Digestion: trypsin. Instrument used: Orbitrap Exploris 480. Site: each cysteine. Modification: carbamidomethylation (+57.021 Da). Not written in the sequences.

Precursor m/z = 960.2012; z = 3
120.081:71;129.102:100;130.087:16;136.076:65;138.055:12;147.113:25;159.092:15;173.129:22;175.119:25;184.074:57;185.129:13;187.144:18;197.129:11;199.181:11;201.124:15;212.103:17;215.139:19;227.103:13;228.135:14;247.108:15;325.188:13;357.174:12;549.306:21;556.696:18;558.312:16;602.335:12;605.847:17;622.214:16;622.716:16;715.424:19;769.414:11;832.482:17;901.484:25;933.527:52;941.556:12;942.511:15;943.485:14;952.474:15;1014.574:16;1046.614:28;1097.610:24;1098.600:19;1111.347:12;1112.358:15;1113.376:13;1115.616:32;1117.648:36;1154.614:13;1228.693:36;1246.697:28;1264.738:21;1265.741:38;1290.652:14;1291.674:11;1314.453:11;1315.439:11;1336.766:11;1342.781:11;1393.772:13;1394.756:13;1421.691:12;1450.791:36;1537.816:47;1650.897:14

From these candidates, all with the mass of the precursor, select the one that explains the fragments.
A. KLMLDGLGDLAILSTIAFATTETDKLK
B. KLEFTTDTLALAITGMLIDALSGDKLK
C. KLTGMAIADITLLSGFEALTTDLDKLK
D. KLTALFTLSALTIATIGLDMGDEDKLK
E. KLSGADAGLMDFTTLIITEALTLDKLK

C. Compare the matched b and y ions: 2 for A, 1 for B, 18 for C, 2 for D and 1 for E.

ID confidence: confident, 99%
Peaks accounted for: F immonium at 120.08, y(1)-H2O at 129.10, y(1)-NH3 at 130.09, y(1) at 147.11, int. LS-CO at 173.13, int. AI at 185.13, int. LT-CO at 187.14, int. LT-H2O at 197.13, int. LS at 201.12, int. LT at 215.14, b(11)-H2O++ at 549.31, b(11)++ at 558.31, b(6) at 602.34, b(12)-H2O++ at 605.85, b(7) at 715.42, y(14)++ at 769.41, y(7) at 832.48, b(9) at 901.48, y(8) at 933.53, b(10) at 1014.57, y(9) at 1046.61, b(11)-H2O at 1097.61, b(11)-NH3 at 1098.60, b(11) at 1115.62, y(10) at 1117.65, b(12) at 1228.69, y(11) at 1246.70, y(12) at 1393.77, y(13) at 1450.79, y(14) at 1537.82, y(15) at 1650.90